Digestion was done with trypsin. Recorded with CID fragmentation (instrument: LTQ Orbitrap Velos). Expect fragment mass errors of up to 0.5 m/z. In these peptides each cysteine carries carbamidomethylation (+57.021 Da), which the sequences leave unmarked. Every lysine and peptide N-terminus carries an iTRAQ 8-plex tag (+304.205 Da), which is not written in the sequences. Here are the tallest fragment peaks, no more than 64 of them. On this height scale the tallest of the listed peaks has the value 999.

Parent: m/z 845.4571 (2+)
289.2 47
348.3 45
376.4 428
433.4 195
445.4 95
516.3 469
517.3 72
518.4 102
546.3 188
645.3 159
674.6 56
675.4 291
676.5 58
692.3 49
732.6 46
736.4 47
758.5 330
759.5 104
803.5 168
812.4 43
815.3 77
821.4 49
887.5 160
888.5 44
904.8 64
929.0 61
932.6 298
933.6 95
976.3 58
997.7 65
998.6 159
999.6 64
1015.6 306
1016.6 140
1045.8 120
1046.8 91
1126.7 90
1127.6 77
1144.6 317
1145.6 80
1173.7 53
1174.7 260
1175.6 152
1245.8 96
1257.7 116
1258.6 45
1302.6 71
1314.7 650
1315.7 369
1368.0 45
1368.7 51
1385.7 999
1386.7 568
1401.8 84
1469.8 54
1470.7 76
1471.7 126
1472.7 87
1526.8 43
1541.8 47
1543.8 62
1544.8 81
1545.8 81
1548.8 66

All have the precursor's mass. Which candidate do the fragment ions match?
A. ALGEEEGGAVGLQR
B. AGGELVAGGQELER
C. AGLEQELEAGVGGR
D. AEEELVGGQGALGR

Choice C, AGLEQELEAGVGGR. Matched b and y ions: 7 for A, 10 for B, 21 for C and 2 for D.

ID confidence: 99%
What each peak is: y3 289.2 | y5 445.4 | y6 516.3 | y7 645.3 | y8 758.5 | y9 887.5 | y10 1015.6 | y11 1144.6 | y12 1257.7 | y13 1314.7 | b1 376.4 | b2 433.4 | b3 546.3 | b4 675.4 | b5 803.5 | b6 932.6 | b7 1045.8 | b8 1174.7 | b9 1245.8 | b10 1302.6 | b11 1401.8 | y10-NH3 998.6 | a1 348.3 | a3 518.4 | y6 iso1 517.3 | b4 iso1 676.5 | y8 iso1 759.5 | y9 iso1 888.5 | b6 iso1 933.6 | y10-NH3 iso1 999.6 | y10 iso1 1016.6 | b7 iso1 1046.8 | y11 iso1 1145.6 | b8 iso1 1175.6 | y12 iso1 1258.6 | y13 iso1 1315.7